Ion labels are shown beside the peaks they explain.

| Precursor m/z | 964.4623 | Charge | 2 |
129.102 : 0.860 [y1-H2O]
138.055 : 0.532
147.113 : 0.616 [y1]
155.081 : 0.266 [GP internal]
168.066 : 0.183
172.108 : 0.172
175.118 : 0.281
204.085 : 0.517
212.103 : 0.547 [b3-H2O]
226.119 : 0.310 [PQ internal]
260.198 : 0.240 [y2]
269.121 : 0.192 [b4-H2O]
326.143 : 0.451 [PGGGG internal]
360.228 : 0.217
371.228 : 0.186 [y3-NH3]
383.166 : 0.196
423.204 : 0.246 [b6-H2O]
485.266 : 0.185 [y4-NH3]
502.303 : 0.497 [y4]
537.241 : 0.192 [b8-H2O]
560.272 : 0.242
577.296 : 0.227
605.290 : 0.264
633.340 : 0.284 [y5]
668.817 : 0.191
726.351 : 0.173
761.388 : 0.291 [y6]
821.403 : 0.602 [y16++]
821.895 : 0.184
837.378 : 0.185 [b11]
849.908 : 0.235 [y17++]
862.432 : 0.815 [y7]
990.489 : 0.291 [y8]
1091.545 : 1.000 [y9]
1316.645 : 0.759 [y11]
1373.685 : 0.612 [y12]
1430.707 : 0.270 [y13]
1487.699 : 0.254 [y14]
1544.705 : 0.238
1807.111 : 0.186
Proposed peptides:
* ASAGPGGGGPQTQTQMNQLK	99%
Modified residues: none
Formula: C78H130N26O29S
Calculated mass: 1926.9218 Da
Matched intensity: 73%
Cleavages seen: 14 of 19
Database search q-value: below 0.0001
Measured neutral mass: 1926.910 Da
Residues the ladder does not order: A1-A3, P5-G6, P10-Q11, N17-Q18

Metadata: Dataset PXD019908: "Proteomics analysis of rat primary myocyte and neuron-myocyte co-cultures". The sample analysed here came from Rattus norvegicus. Cell lysates run briefly into SDS-PAGE, in-gel reduction, alkylation and trypsin digestion; nanoLC on 50 cm C18 column with 2 h gradient, Q Exactive label-free DDA. The protein sample was treated with trypsin for digestion. Data acquired on Q Exactive.